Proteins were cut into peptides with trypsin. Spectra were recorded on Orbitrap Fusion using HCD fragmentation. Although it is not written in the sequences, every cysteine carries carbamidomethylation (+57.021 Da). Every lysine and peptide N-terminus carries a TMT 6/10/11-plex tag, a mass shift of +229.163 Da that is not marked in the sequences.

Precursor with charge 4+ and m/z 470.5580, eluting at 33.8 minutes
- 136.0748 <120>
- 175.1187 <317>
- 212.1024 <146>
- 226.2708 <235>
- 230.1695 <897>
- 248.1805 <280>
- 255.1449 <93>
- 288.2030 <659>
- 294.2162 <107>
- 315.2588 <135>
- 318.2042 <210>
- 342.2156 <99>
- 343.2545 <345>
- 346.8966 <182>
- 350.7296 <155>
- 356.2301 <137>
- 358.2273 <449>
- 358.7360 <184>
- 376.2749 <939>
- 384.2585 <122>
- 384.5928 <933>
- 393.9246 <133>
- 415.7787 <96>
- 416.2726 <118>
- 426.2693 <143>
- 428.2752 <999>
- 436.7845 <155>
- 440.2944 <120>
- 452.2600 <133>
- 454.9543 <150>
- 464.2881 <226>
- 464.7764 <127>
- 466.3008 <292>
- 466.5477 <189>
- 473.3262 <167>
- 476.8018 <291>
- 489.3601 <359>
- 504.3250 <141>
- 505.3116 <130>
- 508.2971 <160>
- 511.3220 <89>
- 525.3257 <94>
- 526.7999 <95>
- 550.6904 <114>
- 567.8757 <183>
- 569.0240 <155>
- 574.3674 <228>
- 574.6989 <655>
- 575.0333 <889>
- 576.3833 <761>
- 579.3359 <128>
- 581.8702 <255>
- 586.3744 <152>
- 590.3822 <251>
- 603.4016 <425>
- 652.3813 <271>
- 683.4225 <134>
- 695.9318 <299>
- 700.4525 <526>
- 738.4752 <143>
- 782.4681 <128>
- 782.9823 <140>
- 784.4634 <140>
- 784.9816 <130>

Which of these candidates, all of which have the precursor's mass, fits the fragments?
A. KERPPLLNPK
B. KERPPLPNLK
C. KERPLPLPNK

B fits best. Matches among the b and y ions: 11 for A, 15 for B and 9 for C.

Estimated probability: 0.99
Peak assignments: 230.1695 = tag ion; 294.2162 = b1(2+); 342.2156 = y4-NH3(2+); 350.7296 = y4(2+); 356.2301 = b5(3+); 358.7360 = b2(2+); 376.2749 = y1; 393.9246 = b6(3+); 426.2693 = b7(3+); 428.2752 = b3-NH3(2+); 436.7845 = b3(2+); 464.2881 = b8(3+); 466.3008 = prec-NH3(4+); 466.5477 = prec-NH3(4+) M+1; 476.8018 = b4-NH3(2+); 489.3601 = y2; 504.3250 = y7(2+); 525.3257 = b5-NH3(2+); 581.8702 = b6-NH3(2+); 586.3744 = y3-NH3; 590.3822 = b6(2+); 603.4016 = y3; 683.4225 = y4-NH3; 695.9318 = b8(2+); 700.4525 = y4